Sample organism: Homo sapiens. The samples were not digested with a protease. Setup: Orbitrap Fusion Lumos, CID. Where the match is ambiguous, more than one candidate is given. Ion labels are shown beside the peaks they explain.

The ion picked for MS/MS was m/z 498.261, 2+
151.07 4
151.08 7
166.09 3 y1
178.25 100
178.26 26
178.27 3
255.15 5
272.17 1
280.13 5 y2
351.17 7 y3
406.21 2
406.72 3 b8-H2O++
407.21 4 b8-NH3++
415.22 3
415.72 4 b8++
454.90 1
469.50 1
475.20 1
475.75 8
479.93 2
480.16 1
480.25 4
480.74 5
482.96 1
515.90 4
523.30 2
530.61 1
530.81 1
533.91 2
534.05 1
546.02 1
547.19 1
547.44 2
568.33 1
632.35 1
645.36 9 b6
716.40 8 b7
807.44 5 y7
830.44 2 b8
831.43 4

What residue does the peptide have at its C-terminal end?
It is phenylalanine (F).

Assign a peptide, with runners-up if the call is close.
STKQSIANF 0.99

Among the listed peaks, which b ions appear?
b6, b7 and b8.

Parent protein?
Calcium-independent phospholipase A2-gamma (PNPLA8, Q9NP80), residues 282 to 290.